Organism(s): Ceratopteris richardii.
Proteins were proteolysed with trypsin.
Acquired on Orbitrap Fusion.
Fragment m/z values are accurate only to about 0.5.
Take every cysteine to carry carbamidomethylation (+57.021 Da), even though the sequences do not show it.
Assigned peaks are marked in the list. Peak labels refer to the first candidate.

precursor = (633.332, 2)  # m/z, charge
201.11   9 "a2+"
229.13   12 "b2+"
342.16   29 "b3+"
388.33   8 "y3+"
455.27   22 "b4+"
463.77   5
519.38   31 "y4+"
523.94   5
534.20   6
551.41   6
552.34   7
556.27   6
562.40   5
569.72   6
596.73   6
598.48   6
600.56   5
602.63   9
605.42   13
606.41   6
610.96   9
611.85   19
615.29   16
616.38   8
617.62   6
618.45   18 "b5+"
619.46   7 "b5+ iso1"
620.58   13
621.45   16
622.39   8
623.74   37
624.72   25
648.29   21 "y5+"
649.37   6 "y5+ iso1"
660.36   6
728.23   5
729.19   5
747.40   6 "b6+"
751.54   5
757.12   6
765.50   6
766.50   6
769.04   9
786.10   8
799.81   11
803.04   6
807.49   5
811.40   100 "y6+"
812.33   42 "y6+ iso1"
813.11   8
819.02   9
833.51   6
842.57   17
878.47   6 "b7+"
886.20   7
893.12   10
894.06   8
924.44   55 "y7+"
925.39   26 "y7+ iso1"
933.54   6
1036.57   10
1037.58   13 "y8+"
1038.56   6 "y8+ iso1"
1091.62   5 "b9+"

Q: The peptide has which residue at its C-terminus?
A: Arginine, written R.

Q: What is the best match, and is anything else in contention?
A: DLIIYEMNVR
Probability correct: 99%
Next best: none found

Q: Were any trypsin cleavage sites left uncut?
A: No site was missed.